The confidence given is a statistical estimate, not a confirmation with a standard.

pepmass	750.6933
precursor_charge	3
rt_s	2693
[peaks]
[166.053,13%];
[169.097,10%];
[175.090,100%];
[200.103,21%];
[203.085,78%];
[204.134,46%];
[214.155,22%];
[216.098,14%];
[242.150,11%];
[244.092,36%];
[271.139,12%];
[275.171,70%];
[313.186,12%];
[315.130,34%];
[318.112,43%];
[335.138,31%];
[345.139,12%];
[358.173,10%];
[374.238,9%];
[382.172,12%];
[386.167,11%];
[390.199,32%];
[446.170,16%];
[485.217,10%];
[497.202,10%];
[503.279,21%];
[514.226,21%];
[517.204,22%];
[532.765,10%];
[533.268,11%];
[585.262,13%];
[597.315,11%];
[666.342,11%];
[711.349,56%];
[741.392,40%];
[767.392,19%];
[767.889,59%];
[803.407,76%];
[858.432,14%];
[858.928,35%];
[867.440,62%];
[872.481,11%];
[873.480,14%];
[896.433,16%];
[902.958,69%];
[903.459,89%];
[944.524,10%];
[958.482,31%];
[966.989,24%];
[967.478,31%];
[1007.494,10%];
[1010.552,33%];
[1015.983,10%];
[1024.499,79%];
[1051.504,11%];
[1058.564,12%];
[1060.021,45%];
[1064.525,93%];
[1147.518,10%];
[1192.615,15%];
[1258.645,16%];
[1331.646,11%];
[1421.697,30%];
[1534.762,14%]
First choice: MADQAQALGGDKPAETYLDAGK
Est. probability: 99%
PTMs: none; Elemental formula: C95H152N26O35S; Precursor error: -2.4 ppm; Intensity explained: 83%; Bond coverage: 18 of 21; Protein match: Biotin carboxyl carrier protein / biotin carboxylase (Pden_0323, A1AYU3); Location: 54-75; Taxon: Paracoccus denitrificans; Neutral mass: 2249.058 Da; Residues whose order the peaks leave open: G9-D11, G21-K22
Interpreted peaks:
m/z 204.134: y2
m/z 275.171: y3
m/z 390.199: y4
m/z 503.279: y5
m/z 666.342: y6
m/z 767.392: y7
m/z 896.433: y8
m/z 967.478: y9
m/z 1064.525: y10
m/z 532.765: y10++
m/z 1192.615: y11
m/z 1421.697: y14
m/z 711.349: y14++
m/z 1534.762: y15
m/z 767.889: y15++
m/z 803.407: y16++
m/z 867.440: y17++
m/z 902.958: y18++
m/z 966.989: y19++
m/z 1024.499: y20++
m/z 1060.021: y21++
m/z 203.085: b2
m/z 318.112: b3
m/z 446.170: b4
m/z 517.204: b5
m/z 858.432: y17-H2O++
m/z 858.928: y17-NH3++
m/z 958.482: y19-NH3++
m/z 1015.983: y20-NH3++
m/z 1051.504: y21-NH3++
m/z 585.262: b12-NH3++
m/z 175.090: a2
m/z 169.097: int PA
m/z 200.103: int QA
m/z 216.098: int DQ-CO
m/z 242.150: int ALG
m/z 244.092: int DQ
m/z 271.139: int AQA
m/z 313.186: int QAL
m/z 315.130: int ADQ
m/z 358.173: int GGDK
m/z 386.167: int ADQA
m/z 533.268: y10++ iso1
m/z 903.459: y18++ iso1

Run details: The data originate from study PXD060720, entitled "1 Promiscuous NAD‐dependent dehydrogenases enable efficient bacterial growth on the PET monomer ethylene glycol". Sample origin: Paracoccus denitrificans SD1. The protease used was trypsin. MS2 spectra: HCD, acquired on Orbitrap Exploris 480.